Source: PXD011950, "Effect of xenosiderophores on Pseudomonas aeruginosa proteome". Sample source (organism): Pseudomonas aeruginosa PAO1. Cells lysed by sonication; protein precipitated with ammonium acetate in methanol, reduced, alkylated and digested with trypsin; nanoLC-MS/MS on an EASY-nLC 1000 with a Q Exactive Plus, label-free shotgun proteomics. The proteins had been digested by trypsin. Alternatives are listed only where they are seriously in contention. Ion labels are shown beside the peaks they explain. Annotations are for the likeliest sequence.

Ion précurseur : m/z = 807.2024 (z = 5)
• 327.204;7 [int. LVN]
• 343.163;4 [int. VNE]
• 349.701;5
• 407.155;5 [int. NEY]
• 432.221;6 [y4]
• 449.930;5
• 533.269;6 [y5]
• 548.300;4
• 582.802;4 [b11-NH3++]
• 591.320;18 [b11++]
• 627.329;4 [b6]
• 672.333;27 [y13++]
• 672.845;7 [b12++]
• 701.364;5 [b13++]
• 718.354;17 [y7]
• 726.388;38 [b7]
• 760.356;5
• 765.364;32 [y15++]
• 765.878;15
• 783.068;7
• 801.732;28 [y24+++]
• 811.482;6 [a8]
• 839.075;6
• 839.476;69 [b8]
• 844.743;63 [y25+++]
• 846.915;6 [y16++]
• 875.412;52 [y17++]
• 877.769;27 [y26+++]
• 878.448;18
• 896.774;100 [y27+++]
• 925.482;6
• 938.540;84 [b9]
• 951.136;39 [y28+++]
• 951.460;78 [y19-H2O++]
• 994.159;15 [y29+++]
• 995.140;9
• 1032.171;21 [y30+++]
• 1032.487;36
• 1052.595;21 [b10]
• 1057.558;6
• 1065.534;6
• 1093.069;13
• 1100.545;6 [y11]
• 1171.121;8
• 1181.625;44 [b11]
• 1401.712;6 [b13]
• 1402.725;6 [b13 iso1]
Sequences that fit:
- ANAVRDVLVNEYGVEGGRVNAVGYGESRPVADNATAEGR (90%)
Molecular formula: C169H271N55O60; Mass error: -2.2 ppm; Observed mass: 4030.976 Da